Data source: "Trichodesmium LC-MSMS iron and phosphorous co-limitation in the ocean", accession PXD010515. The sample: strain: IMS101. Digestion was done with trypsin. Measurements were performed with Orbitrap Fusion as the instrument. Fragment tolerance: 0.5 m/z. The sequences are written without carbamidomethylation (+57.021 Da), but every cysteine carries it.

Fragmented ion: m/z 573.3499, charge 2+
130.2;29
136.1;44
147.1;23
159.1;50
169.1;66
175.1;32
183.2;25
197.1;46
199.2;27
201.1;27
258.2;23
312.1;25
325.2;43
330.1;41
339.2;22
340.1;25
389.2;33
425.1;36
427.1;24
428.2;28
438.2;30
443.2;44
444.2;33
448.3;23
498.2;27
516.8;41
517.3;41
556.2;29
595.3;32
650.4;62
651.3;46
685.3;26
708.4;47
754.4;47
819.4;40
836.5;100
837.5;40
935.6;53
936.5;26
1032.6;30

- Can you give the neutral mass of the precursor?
  The expression (m/z − 1.00728) × 2 evaluates to 1144.685 Da.

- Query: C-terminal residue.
  K, that is, lysine.

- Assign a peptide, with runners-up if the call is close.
  IPVQLFTTVK
Confidence: 99%

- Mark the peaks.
  y1 (147.1) | a2 (183.2) | b4 (438.2) | y4 (448.3) | y9++ (517.3) | y5 (595.3) | y6 (708.4) | y7 (836.5) | y7 iso1 (837.5) | y8 (935.6) | y8 iso1 (936.5) | y9 (1032.6)

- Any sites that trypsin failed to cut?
  No site was missed.

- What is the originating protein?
  Serine/threonine protein kinase (Tery_0461, Q119A5), residues 347 to 356; number of other genes with the same peptide: 1.

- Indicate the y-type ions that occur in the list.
  y1, y4, y5, y6, y7, y8 and y9.